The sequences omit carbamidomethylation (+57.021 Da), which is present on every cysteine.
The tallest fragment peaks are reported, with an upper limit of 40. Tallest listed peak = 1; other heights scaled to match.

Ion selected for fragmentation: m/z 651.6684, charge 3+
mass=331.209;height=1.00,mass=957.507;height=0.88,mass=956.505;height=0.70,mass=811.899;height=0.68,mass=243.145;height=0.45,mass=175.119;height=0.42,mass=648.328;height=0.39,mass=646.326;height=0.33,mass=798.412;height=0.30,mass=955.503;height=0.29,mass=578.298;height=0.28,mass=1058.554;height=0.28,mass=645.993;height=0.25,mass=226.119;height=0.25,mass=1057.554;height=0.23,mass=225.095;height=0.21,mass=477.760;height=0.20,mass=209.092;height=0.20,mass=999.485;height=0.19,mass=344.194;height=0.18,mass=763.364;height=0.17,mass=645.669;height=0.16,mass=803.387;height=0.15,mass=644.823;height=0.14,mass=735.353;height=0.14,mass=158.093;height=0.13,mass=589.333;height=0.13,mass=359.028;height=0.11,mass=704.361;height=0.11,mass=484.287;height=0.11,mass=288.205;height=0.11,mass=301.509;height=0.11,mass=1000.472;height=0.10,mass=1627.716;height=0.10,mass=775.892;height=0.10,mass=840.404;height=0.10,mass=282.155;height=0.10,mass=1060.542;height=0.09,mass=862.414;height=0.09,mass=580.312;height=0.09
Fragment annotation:
y1-NH3: 158.09
y1: 175.12
y3: 331.21
b9(2+): 477.76
b4: 484.29
y10(2+): 578.30
b12-NH3(2+): 644.82
precursor-H2O(3+): 645.67
precursor-NH3(3+): 645.99
precursor-NH3(3+) isotope: 646.33
y6: 648.33
y14(2+): 735.35
y7: 763.36
b8: 798.41
b15-NH3(2+): 803.39
b15(2+): 811.90
b16(2+): 840.40
y9: 999.49
Likeliest peptide: RVVEAAGDRHVDTTDGVR
Certainty: almost certain, 99%
PTMs: none
Precursor mass error: +0.5 ppm
Bond coverage: 8 of 17
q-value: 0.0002
From protein: Mannose-1-phosphate guanyltransferase (OGH68_05600, A0ABY6IHB4)
Precursor neutral mass: 1951.983 Da
Residues whose order the peaks leave open: R1-E4, A5-D8, H10-V11, T13-D15

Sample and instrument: The specimen is from Streptomyces peucetius subsp. caesius. Digestion enzyme: trypsin. Spectra were recorded on Q Exactive HF using HCD fragmentation.